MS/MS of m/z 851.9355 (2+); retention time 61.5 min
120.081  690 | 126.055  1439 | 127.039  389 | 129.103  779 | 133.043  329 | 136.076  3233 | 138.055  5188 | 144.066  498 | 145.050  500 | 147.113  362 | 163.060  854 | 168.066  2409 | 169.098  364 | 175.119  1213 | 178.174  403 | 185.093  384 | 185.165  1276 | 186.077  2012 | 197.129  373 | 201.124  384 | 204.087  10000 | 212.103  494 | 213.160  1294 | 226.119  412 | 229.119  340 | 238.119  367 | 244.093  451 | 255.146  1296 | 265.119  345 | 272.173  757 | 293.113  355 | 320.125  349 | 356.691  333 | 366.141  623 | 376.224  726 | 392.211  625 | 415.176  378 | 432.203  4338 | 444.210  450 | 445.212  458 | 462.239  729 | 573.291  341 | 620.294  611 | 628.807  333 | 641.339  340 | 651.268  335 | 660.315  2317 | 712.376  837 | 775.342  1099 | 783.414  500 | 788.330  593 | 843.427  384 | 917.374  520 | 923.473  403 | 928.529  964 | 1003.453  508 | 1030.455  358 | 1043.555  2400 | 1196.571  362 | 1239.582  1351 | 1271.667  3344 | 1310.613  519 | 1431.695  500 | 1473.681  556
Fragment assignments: {"imm(C(cam))": 133.043, "imm(Y)": 136.076, "int. AP": 169.098, "y1": 175.119, "a2": 185.165, "int. LD-28": 201.124, "b2": 213.160, "int. LD": 229.119, "y2-17": 255.146, "y2": 272.173, "b3": 376.224, "y3-17": 415.176, "y3": 432.203, "y10-17^2": 620.294, "y10^2": 628.807, "y5": 660.315, "y6": 775.342, "parent-17^2": 843.427, "b8": 928.529, "y8": 1003.453, "b9": 1043.555, "y10-17": 1239.582, "b11": 1271.667, "y11-17": 1310.613, "b12": 1431.695, "y12-17": 1473.681}
Candidate peptides:
1. VLYAPRLDDLDC(cam)PR, 0.99
Share of listed intensity explained: 46%
Backbone bonds with an ion: 9 of 13
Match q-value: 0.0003
From protein: Intercellular adhesion molecule 5 (Icam5, Q60625)
Protein positions: 404-417
Observed mass: 1701.856 Da

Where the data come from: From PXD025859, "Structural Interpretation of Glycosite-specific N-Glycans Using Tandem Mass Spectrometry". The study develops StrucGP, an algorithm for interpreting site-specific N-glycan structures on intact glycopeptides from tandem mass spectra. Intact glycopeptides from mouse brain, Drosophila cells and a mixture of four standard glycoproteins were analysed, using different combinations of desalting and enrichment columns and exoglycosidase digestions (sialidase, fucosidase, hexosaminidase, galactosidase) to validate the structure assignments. Recorded for this sample: organism: Mus musculus; material: brain; treatment: sialidase. The enzyme used for digestion was trypsin. Data were collected with HCD fragmentation on Orbitrap Fusion Lumos.